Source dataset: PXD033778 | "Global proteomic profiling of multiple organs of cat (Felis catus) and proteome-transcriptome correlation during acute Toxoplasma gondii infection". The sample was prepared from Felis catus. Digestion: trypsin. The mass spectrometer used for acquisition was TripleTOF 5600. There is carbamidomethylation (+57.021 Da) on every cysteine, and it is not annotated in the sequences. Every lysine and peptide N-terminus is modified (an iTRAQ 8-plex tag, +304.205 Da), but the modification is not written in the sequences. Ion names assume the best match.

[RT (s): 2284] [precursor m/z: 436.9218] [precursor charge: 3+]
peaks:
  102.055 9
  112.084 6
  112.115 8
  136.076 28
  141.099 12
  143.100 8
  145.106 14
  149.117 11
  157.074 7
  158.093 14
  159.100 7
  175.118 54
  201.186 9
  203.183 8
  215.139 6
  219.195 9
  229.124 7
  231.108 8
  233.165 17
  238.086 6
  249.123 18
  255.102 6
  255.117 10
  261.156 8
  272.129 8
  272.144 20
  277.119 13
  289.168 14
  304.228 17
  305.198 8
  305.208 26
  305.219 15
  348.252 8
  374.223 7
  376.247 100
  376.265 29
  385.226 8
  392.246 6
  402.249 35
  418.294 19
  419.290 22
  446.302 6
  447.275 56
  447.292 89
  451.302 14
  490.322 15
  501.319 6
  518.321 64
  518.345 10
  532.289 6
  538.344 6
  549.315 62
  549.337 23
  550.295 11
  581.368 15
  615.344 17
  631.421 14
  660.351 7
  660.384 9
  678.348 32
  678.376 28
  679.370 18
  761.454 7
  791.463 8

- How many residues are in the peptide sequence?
  9 residues.

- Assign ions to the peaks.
  y1+: 175.118
y3+: 402.249
y4+: 549.315
y5+: 678.348
b1+: 376.247
b2+: 447.292
b3+: 518.321
y1-NH3+: 158.093
y3-NH3+: 385.226
y4-NH3+: 532.289
y5-H2O+: 660.351
a1+: 348.252
a2+: 419.290
a3+: 490.322
int FL-CO: 233.165
int EF-CO: 249.123
int FL: 261.156
int EF: 277.119
immonium E: 102.055

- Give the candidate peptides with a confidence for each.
  - AAALEFLNR	99%

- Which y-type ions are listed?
  y1, y3, y4 and y5.

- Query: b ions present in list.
  b1, b2 and b3.

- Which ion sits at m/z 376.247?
  The peak at m/z 376.247 is b1+: the first residue (A), charge 1+.